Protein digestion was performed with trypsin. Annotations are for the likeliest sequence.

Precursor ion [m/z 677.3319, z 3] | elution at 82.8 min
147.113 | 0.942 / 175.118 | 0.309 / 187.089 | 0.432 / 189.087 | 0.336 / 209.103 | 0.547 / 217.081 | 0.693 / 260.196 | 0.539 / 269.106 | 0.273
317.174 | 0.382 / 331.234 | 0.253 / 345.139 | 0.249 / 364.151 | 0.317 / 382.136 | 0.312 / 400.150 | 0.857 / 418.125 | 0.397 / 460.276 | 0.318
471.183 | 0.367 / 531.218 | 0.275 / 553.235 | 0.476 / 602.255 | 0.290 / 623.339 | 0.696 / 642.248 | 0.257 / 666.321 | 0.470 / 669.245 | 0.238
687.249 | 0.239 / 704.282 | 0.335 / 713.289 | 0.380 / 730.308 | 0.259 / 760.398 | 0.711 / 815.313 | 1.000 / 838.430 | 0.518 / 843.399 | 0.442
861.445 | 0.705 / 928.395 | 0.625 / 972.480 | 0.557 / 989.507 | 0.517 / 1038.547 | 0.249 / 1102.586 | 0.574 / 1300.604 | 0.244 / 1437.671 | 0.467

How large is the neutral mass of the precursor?
The m/z less the proton mass (1.00728), all multiplied by 3, is 2028.974 Da.

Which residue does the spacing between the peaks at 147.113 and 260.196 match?
A residue mass of 113.084, that of leucine or isoleucine (L/I), matches the observed gap of 113.083.

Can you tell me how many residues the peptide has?
17 residues long.

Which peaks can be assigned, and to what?
147.11 y1, 260.20 y2, 331.23 y3, 460.28 y4, 623.34 y5, 760.40 y6, 861.45 y7, 989.51 y8, 1102.59 y9, 400.15 b3, 471.18 b4, 815.31 b7, 928.40 b8, 972.48 y8-NH3, 382.14 b3-H2O, 669.25 b6-H2O, 189.09 internal SE-CO, 209.10 internal HA, 217.08 internal SE, 269.11 internal MH, 345.14 internal SEQ, 364.15 internal YEA, 531.22 internal THYE

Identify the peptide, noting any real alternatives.
MMHASEQLLQTHYEALK (very high)

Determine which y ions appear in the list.
y1, y2, y3, y4, y5, y6, y7, y8 and y9.